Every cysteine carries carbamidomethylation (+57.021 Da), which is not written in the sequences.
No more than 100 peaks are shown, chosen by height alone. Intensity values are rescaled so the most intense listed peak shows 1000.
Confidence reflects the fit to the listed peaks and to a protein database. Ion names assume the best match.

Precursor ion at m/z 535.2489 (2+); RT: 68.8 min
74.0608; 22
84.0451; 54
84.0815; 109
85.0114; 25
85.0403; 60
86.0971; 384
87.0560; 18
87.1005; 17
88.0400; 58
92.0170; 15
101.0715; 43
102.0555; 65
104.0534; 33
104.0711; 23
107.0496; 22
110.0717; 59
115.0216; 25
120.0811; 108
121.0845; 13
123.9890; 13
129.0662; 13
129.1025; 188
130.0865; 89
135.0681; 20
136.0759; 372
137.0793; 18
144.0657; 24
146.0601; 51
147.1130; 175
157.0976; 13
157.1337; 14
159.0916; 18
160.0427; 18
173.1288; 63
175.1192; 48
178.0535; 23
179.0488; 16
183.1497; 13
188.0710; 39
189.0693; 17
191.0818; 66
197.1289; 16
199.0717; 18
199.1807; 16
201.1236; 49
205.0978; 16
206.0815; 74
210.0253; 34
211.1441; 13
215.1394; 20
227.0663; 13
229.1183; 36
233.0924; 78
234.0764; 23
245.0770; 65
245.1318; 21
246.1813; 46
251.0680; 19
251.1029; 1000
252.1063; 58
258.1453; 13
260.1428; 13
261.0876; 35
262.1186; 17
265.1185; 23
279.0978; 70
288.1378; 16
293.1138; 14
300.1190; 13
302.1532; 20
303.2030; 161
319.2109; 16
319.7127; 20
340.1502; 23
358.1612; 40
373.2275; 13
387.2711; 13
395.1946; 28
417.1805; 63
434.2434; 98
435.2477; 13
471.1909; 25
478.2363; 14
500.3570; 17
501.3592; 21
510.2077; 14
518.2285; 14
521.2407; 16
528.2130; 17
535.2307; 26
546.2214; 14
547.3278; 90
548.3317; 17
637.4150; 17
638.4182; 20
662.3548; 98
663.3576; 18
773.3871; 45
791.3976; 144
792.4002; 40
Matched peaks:
147.11 → y1
246.18 → y2
303.20 → y3
434.24 → y4
547.33 → y5
662.35 → y6
791.40 → y7
279.10 → b2
129.10 → y1-18
130.09 → y1-17
773.39 → y7-18
261.09 → b2-18
88.04 → a1
251.10 → a2
157.10 → GV internal
189.07 → MG internal
201.12 → DL-28 internal
227.07 → ED-18 internal
229.12 → DL internal
245.08 → ED internal
245.13 → LM internal
265.12 → YE-28 internal
288.14 → MGV internal
293.11 → YE internal
302.15 → LMG internal
340.15 → EDL-18 internal
358.16 → EDL internal
417.18 → DLMG internal
84.05 → immonium E-18
84.08 → immonium K-17
86.10 → immonium L/I
102.06 → immonium E
104.05 → immonium M
136.08 → immonium Y
87.10 → immonium L/I 13C
137.08 → immonium Y 13C
252.11 → a2 13C
435.25 → y4 13C
548.33 → y5 13C
663.36 → y6 13C
792.40 → y7 13C
Peptide candidates:
1) DYEDLMGVK (almost certain, 99%)
Formula: C46H72N10O17S; Calculated mass: 1068.4798 Da; Explained intensity: 71%; Cleavages seen: 7 of 8; Order not fixed by the main ion series: D1-Y2

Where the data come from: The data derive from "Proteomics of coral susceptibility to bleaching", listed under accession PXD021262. Coral tissue and skeleton crushed, sonicated in 6 M urea, reduced (TCEP), alkylated (IAA), trypsin digested, C18 desalted with PRTC standard; 90 min 5–35% acetonitrile gradient on 40 cm C18 column, Q Exactive HF, DDA. Sample conditions: organism: Montipora capitata; material: coral tissue and skeletal matrix. enzyme=trypsin. Precursor fragmentation: HCD.